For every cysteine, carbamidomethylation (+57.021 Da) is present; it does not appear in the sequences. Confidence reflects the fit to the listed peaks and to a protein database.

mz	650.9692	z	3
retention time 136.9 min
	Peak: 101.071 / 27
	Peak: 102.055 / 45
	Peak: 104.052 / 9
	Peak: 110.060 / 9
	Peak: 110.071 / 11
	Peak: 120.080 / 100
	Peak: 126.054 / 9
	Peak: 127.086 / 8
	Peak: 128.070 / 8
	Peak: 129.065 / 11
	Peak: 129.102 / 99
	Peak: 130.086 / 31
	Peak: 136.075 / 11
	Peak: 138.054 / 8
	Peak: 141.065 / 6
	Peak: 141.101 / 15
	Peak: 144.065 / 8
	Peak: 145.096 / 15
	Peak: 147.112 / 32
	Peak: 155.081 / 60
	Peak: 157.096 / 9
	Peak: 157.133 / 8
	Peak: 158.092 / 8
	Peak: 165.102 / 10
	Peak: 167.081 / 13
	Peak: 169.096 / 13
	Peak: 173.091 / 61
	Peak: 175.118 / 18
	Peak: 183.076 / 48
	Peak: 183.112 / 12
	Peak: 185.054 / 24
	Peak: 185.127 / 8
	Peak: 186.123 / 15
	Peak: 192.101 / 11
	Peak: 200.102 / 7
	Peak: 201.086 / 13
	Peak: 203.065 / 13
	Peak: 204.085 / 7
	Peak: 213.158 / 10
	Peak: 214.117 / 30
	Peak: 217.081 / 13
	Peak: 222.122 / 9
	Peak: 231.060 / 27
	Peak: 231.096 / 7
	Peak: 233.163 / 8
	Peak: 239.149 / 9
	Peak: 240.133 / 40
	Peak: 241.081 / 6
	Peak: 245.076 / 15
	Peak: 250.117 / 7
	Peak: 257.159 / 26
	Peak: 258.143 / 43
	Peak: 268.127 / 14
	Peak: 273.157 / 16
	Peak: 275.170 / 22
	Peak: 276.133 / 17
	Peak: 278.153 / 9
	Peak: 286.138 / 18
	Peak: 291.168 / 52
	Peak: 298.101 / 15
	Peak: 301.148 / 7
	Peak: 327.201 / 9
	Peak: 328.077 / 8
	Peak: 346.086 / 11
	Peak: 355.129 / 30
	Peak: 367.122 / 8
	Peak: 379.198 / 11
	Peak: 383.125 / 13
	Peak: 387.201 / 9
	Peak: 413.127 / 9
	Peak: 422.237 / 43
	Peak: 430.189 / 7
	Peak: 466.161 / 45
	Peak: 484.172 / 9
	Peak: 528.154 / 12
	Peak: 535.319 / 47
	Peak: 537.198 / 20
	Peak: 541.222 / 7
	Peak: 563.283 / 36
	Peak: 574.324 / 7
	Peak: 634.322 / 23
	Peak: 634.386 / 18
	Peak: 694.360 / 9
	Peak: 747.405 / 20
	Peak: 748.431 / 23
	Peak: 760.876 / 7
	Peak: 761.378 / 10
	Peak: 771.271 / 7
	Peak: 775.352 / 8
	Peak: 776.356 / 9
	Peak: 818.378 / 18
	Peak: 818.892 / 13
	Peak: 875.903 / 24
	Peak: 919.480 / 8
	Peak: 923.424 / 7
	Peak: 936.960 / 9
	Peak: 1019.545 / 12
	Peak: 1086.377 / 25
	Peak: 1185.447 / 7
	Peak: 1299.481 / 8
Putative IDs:
1) EADDDEEKGDVNVLFQK | 99%
Modifications: none; Formula: C82H127N21O34; Monoisotopic mass: 1949.8854 Da; Mass error: +0.2 ppm; Explained intensity: 47%; Measured neutral mass: 1949.886 Da; Order taken from the database: E1-A2, D5-E7, G9-V11
Marked peaks:
y1: 147.112
y2: 275.170
y3: 422.237
y4: 535.319
y5: 634.386
y6: 748.431
y9: 1019.545
y10++: 574.324
y13++: 760.876
y15++: 875.903
b2: 201.086
y1-H2O: 129.102
y1-NH3: 130.086
y2-H2O: 257.159
y2-NH3: 258.143
y12-H2O++: 694.360
b2-H2O: 183.076
b3-H2O: 298.101
b4-H2O: 413.127
b5-H2O: 528.154
b10-H2O: 1086.377
b11-H2O: 1185.447
b12-H2O: 1299.481
a1: 102.055
a2: 173.091
int. KGD: 301.148
int. NVL: 327.201
int. DDD: 346.086
int. EKGD: 430.189
imm Q: 101.071
imm F: 120.080
y13++ iso1: 761.378

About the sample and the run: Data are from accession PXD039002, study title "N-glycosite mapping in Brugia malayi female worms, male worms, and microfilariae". Species: Brugia malayi. Recorded for this sample: material: whole worms; time: adult male; treatment: PNGase F deglycosylation in 18O water; extract: total tryptic peptides (no enrichment). Protease for the digest: trypsin. Acquired on Q Exactive.